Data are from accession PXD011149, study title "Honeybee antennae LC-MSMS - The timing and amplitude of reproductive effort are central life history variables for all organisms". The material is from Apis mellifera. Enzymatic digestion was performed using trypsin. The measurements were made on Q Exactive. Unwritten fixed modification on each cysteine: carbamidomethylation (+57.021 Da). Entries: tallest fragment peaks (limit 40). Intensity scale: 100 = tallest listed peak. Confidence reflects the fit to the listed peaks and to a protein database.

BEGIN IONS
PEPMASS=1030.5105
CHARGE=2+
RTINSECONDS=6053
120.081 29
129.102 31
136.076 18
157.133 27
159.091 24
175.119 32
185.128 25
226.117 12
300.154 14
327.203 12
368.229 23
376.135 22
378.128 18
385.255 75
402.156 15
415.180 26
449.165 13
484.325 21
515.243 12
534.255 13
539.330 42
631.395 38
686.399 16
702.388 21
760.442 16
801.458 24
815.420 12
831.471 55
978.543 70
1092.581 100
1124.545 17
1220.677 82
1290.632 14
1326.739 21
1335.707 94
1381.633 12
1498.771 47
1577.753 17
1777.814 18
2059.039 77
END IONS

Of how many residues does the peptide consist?
17 residues long.

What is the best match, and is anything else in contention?
ALDDFYDKNFAEFVPLR (confident)

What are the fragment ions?
120.081 imm F, 136.076 imm Y, 157.133 a2, 175.119 y1, 185.128 b2, 300.154 b3, 368.229 y3-NH3, 378.128 internal DDF, 385.255 y3, 415.180 b4, 484.325 y4, 631.395 y5, 760.442 y6, 831.471 y7, 978.543 y8, 1092.581 y9, 1220.677 y10, 1335.707 y11, 1498.771 y12

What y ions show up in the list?
y1, y3, y4, y5, y6, y7, y8, y9, y10, y11 and y12.

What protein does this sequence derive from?
H(+)-transporting two-sector ATPase (551093, A0A7M7II03), residues 459 to 475.

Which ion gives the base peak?
The m/z 1092.581 peak is y9, meaning the last 9 residues (NFAEFVPLR), charge 1+.

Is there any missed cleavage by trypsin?
1 (after K8).